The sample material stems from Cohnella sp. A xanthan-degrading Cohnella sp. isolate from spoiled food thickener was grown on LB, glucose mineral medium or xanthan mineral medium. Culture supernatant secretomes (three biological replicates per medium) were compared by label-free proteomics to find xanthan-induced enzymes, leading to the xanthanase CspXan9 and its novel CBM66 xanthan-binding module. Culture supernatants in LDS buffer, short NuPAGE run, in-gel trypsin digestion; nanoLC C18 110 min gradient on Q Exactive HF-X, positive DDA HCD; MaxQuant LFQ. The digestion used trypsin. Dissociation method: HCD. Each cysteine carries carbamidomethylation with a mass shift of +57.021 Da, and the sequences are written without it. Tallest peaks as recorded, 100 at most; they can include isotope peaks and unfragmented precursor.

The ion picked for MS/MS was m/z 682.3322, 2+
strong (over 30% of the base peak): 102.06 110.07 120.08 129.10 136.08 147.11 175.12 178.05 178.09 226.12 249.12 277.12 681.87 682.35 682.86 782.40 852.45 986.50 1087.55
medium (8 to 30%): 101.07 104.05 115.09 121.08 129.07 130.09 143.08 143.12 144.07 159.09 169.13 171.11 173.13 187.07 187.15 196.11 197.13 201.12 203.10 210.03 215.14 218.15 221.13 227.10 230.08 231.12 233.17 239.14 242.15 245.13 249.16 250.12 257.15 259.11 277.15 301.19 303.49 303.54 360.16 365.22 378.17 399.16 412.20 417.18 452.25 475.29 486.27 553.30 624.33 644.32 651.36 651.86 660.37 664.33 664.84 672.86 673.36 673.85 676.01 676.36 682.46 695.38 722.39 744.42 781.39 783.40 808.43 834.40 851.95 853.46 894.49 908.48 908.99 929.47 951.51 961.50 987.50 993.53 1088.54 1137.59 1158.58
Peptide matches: {"[Acetyl]-YATGFSAATSFAK": 0.85}
Elemental formula: C63H90N14O20; Theoretical neutral mass: 1362.6456 Da; Mass error: +3.1 ppm; Matched intensity: 43%; Bonds covered: 12 of 12; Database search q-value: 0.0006; Observed mass: 1362.650 Da
Ions assigned:
  115.09 int(AA-CO)
  120.08 imm F
  121.08 imm F isotope
  129.10 y1-H2O+
  130.09 y1-NH3+
  136.08 imm Y
  143.08 int(AA)
  147.11 y1+
  178.09 a1+
  201.12 y2-NH3+
  218.15 y2+
  249.12 a2+
  259.11 b2-H2O+
  277.12 b2+
  360.16 b3-H2O+
  365.22 y3+
  378.17 b3+
  417.18 b4-H2O+
  452.25 y4+
  553.30 y5+
  624.33 y6+
  695.38 y7+
  782.40 y8+
  783.40 y8+ isotope
  929.47 y9+
  986.50 y10+
  987.50 y10+ isotope
  1087.55 y11+
  1088.54 y11+ isotope
  1158.58 y12+